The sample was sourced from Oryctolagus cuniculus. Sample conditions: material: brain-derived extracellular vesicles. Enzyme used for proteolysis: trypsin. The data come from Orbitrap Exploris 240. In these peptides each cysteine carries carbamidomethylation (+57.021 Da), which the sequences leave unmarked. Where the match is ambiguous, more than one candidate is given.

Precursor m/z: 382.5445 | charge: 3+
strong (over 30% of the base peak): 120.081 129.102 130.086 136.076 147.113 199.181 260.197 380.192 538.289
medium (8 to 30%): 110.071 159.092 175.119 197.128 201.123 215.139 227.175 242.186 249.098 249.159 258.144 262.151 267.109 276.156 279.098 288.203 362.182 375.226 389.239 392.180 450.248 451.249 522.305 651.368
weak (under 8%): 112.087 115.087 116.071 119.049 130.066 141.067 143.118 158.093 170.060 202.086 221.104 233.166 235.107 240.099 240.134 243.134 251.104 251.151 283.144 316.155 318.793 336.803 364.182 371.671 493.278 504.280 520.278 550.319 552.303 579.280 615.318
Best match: EHLLTYLEK (99%)
Formula: C53H84N12O16
Theoretical neutral mass: 1144.6128 Da
Bond coverage: 7 of 8
Source protein: Tropomodulin 2 (TMOD2, A0A5F9D3E6)
Residues: 67-75
Organism: Oryctolagus cuniculus
Precursor neutral mass: 1144.612 Da
Order not shown by the fragments: E1-H2
Assignments:
imm H: 110.071
y1-H2O+: 129.102
y2-NH3++: 130.066
y1-NH3+: 130.086
imm Y: 136.076
y1+: 147.113
b2-H2O+: 249.098
y2-H2O+: 258.144
b2+: 267.109
y2+: 276.156
b3-H2O+: 362.182
b3+: 380.192
y3+: 389.239
b4+: 493.278
y4+: 552.303